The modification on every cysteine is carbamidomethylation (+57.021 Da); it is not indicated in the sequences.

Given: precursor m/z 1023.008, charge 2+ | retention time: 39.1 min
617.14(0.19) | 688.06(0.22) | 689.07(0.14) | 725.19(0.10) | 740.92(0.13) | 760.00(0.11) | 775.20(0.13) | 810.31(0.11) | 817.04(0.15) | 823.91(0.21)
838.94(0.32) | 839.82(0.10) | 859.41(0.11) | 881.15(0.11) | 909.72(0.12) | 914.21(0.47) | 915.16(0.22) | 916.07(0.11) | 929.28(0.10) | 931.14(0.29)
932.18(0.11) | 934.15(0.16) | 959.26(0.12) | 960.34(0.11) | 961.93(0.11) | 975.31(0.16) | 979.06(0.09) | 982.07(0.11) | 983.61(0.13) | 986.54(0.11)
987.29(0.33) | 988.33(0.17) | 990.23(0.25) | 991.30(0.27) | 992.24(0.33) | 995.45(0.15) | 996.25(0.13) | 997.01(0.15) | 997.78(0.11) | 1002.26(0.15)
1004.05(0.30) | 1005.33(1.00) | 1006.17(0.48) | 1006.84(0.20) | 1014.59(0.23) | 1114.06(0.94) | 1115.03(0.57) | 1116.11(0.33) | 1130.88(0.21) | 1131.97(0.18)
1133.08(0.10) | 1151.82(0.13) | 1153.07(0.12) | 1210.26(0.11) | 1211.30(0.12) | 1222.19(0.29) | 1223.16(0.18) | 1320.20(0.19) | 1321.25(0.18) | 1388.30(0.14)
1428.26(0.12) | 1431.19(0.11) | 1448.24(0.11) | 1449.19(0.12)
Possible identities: {"ILTAVVQGM[+15.9949]NANEANNDVR": "confident, 99%"}
PTMs: oxidation on M9
Formula: C83H141N27O31S
Monoisotopic mass: 2044.0008 Da
Matched intensity: 23%
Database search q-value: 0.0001
Measured neutral mass: 2044.001 Da
Assignments:
617.14(0.19) y5 | 688.06(0.22) y6 | 689.07(0.14) unassigned | 725.19(0.10) b7 | 740.92(0.13) unassigned | 760.00(0.11) unassigned | 775.20(0.13) unassigned | 810.31(0.11) unassigned | 817.04(0.15) y7 | 823.91(0.21) y15++
838.94(0.32) unassigned | 839.82(0.10) unassigned | 859.41(0.11) y16++ | 881.15(0.11) unassigned | 909.72(0.12) y17++ | 914.21(0.47) y8-NH3 | 915.16(0.22) y8-NH3 isotope | 916.07(0.11) unassigned | 929.28(0.10) b9 | 931.14(0.29) y8
932.18(0.11) y8 isotope | 934.15(0.16) unassigned | 959.26(0.12) unassigned | 960.34(0.11) unassigned | 961.93(0.11) unassigned | 975.31(0.16) unassigned | 979.06(0.09) unassigned | 982.07(0.11) unassigned | 983.61(0.13) unassigned | 986.54(0.11) unassigned
987.29(0.33) unassigned | 988.33(0.17) unassigned | 990.23(0.25) unassigned | 991.30(0.27) unassigned | 992.24(0.33) unassigned | 995.45(0.15) unassigned | 996.25(0.13) unassigned | 997.01(0.15) unassigned | 997.78(0.11) unassigned | 1002.26(0.15) y9
1004.05(0.30) unassigned | 1005.33(1.00) unassigned | 1006.17(0.48) unassigned | 1006.84(0.20) unassigned | 1014.59(0.23) unassigned | 1114.06(0.94) unassigned | 1115.03(0.57) unassigned | 1116.11(0.33) unassigned | 1130.88(0.21) unassigned | 1131.97(0.18) unassigned
1133.08(0.10) unassigned | 1151.82(0.13) unassigned | 1153.07(0.12) unassigned | 1210.26(0.11) unassigned | 1211.30(0.12) b12-NH3 | 1222.19(0.29) unassigned | 1223.16(0.18) unassigned | 1320.20(0.19) y12 | 1321.25(0.18) y12 isotope | 1388.30(0.14) unassigned
1428.26(0.12) unassigned | 1431.19(0.11) unassigned | 1448.24(0.11) y13 | 1449.19(0.12) unassigned

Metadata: Digestion was done with trypsin. Acquired with CID fragmentation. The fragment scans are low resolution (about ±0.5 m/z).